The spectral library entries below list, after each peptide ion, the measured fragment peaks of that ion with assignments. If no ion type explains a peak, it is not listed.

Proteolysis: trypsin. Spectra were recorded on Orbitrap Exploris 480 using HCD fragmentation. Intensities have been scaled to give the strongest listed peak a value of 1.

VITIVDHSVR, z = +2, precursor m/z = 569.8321
175.119,0.103[y1] 185.165,0.817[a2] 187.144,0.277[IT-CO internal] 197.128,0.030[IT-H2O internal] 213.160,0.326[b2] 215.139,0.147[IT internal] 274.187,0.022[y2] 296.197,0.151[b3-H2O] 307.156,0.021[y5²⁺] 314.208,0.185[b3]
356.690,0.096[y6²⁺] 361.219,0.059[y3] 409.282,0.038[b4-H2O] 413.232,0.093[y7²⁺] 454.750,0.035[y8-H2O²⁺] 463.755,0.217[y8²⁺] 498.278,0.437[y4] 511.293,0.026[y9-H2O²⁺] 520.300,0.080[y9²⁺] 560.830,0.024[precursor-H2O²⁺]
613.304,0.244[y5] 695.343,0.025[y6-NH3] 712.373,0.568[y6] 908.494,0.044[y8-H2O] 909.481,0.049[y8-NH3] 926.504,1.000[y8] 1039.587,0.053[y9]
Estimated probability: 99%

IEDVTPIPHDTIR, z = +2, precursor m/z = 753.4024
175.119,0.059[y1] 183.149,0.115[PI-CO internal] 187.109,0.054[DV-CO internal] 201.124,0.044[VT internal] 211.145,0.057[PI internal] 215.103,0.050[DV internal] 215.139,0.227[a2] 235.118,0.031[PH internal] 243.134,0.199[b2] 245.076,0.083[ED internal]
298.140,0.065[DVT-H2O internal] 316.150,0.130[DVT internal] 344.145,0.043[EDV internal] 358.161,0.564[b3] 369.698,0.185[y6²⁺] 389.251,0.438[y3] 429.235,0.117[a4] 445.192,0.061[EDVT internal] 457.228,0.063[b4] 474.766,0.045[y8²⁺]
504.278,0.301[y4] 525.291,0.052[y9²⁺] 540.265,0.045[b5-H2O] 558.276,0.083[b5] 641.342,0.047[y5] 721.370,0.044[y6-NH3] 738.389,0.692[y6] 851.475,0.044[y7] 948.526,1.000[y8] 1049.573,0.267[y9]
1148.642,0.058[y10] 1263.663,0.106[y11]
Estimated probability: 99%

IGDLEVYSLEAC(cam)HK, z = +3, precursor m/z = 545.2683
129.102,0.305[y1-H2O] 130.086,0.276[y1-NH3] 136.076,1.000[immonium Y] 143.118,0.519[a2] 147.113,0.561[y1] 171.113,0.486[b2] 284.168,0.296[y2] 286.140,0.521[b3] 415.182,0.443[GDLE internal] 515.239,0.300[y4]
644.280,0.446[y5] 1106.524,0.223[y9]
Estimated probability: 99%

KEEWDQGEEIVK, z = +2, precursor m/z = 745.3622
129.102,1.000[y1-H2O] 130.086,0.254[y1-NH3] 147.113,0.507[y1] 159.092,0.073[immonium W] 240.134,0.249[b2-H2O] 241.119,0.054[b2-NH3] 246.181,0.361[y2] 258.144,0.099[b2] 259.093,0.051[EE internal] 359.266,0.096[y3]
369.175,0.066[b3-H2O] 387.187,0.120[b3] 488.305,0.102[y4] 566.231,0.054[b9²⁺] 573.267,0.060[b4] 674.372,0.166[y6] 688.293,0.164[b5] 736.851,0.130[precursor-NH3²⁺] 785.405,0.112[y7-NH3] 802.432,0.163[y7]
816.352,0.076[b6] 873.370,0.053[b7] 917.457,0.252[y8] 1002.415,0.168[b8] 1103.534,0.277[y9] 1114.436,0.073[b9-NH3] 1131.457,0.509[b9] 1214.565,0.052[y10-H2O] 1216.545,0.069[a10] 1232.579,0.354[y10]
1244.542,0.328[b10] 1343.609,0.159[b11] 1361.622,0.288[y11]
Estimated probability: 99%